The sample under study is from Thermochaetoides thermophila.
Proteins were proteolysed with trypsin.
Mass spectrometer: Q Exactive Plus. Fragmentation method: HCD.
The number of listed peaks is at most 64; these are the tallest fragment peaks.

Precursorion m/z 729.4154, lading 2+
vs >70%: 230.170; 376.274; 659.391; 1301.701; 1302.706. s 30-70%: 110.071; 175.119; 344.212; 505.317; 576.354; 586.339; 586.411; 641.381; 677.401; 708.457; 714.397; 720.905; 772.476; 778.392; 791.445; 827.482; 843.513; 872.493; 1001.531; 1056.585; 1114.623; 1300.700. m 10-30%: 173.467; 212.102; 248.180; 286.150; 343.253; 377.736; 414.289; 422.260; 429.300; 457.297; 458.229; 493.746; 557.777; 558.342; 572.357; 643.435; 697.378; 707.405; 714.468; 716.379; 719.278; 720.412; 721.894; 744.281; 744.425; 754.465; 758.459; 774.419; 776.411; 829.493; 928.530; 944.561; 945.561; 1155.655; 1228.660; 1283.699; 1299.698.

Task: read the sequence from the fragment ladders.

Precursor neutral mass is 1456.816 Da (m/z 729.4154, charge state 2+).

Beginning at water plus a proton (19.018), read the y ions from the C-terminus:
y1 175.119: +156.101 = R
y? 872.493: +697.374 = an open gap
y? 1001.531: +129.038 = E
y? 1114.623: +113.092 = L/I
What is left from the last y ion to MH+: 343.20 = N with the terminal +229.16

For the b series, read from the N-terminus and start from a proton (1.007):
b1 344.212: +343.205 = N with the terminal +229.16
b2 457.297: +113.085 = L/I
b3 586.339: +129.042 = E
b4 714.397: +128.058 = Q
b5 827.482: +113.085 = L/I
b6 928.530: +101.048 = T
b7 1056.585: +128.055 = Q
b8 1155.655: +99.070 = V
What remains between the final b ion and the whole peptide (MH+, less water)? 284.16 = a gap, perhaps Q + R

From b 1155.655, y 175.119 and the neutral mass: 128.06 = Q

The matched sequence, (tmt)-NLEQLTQVQR, has a theoretical mass of 1456.820 Da. Note that the steps do not separate L from I.

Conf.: very strong, 99%
Annotated peaks:
- y1, 175.119
- y7, 872.493
- y8, 1001.531
- y9, 1114.623
- b1, 344.212
- b2, 457.297
- b3, 586.339
- b4, 714.397
- b5, 827.482
- b6, 928.530
- b7, 1056.585
- b8, 1155.655
- y2-NH3, 286.150
- a2, 429.300
- a3, 558.342
- parent-H2O++, 720.412
- parent-NH3++, 720.905
- cleaved tag, 230.170